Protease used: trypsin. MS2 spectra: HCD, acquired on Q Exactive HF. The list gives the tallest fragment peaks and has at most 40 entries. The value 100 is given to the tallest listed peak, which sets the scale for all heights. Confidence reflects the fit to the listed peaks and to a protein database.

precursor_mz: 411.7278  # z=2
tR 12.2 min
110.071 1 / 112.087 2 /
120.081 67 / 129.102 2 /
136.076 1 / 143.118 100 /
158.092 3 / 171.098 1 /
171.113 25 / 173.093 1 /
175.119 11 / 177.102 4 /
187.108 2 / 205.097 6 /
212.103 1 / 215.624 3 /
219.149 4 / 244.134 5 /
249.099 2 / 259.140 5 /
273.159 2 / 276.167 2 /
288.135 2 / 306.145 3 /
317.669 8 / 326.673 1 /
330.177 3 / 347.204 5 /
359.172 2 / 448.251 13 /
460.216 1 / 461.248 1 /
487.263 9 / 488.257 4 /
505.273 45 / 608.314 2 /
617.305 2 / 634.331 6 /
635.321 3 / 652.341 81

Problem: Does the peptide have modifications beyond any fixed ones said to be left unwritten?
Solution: No, nothing to report.

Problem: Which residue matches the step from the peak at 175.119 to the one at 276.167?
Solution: Measured gap 101.048 versus residue mass 101.048: a match to threonine (T).

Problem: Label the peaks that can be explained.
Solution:
- 143.118: a2
- 652.341: y6
- 120.081: imm. F
- 505.273: y5
- 171.113: b2
- 448.251: y4
- 175.119: y1
- 487.263: y5-H2O
- 317.669: y6-H2O++
- 634.331: y6-H2O
- 205.097: int FG
- 347.204: y3
- 259.140: y2-NH3
- 244.134: y5-H2O++
- 177.102: int FG-CO
- 330.177: y3-NH3
- 215.624: y4-H2O++
- 158.092: y1-NH3
- 306.145: int FGT
- 276.167: y2
- 288.135: int FGT-H2O
- 112.087: imm. R-NH3
- 326.673: y6++
- 173.093: int TA

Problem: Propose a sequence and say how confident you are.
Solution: AVFGTATR
Confidence in the match: 0.99
Could also be: n/a